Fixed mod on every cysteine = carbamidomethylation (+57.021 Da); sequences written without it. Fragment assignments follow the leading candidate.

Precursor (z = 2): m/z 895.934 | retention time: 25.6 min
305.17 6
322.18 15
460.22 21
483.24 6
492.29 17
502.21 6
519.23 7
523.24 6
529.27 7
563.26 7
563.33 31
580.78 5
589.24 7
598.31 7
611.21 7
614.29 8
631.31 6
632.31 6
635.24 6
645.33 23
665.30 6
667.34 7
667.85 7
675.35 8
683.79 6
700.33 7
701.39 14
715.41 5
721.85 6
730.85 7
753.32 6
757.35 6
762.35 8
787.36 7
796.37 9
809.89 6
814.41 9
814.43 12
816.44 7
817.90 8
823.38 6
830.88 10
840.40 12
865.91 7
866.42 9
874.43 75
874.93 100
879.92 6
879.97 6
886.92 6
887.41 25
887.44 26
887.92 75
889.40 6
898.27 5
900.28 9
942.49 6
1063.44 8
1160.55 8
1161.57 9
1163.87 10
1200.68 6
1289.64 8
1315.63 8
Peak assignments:
| m/z | ion |
|---|---|
| 322.18 | y2 |
| 492.29 | y4 |
| 563.33 | y5 |
| 580.78 | y10 2+ |
| 614.29 | b5-NH3 |
| 631.31 | b5 |
| 700.33 | b6-H2O |
| 814.43 | y7 |
| 830.88 | y14-NH3 2+ |
| 886.92 | precursor-H2O 2+ |
| 887.44 | precursor-NH3 2+ |
| 942.49 | y8 |
| 1160.55 | y10 |
Sequence: LNM[Oxidation]QKSMQNHAAVFR
Conf.: 90%
Molecular formula: C75H123N25O22S2 | Backbone bonds with an ion: 6 of 14 | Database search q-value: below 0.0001

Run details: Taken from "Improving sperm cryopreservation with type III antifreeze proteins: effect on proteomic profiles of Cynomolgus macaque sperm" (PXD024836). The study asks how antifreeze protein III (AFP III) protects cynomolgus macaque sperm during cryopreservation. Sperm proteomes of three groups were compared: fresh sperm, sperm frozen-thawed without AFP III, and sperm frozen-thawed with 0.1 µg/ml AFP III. Recorded for this sample: organism: Macaca fascicularis; material: sperm. Digested with trypsin. Data acquired on timsTOF Pro.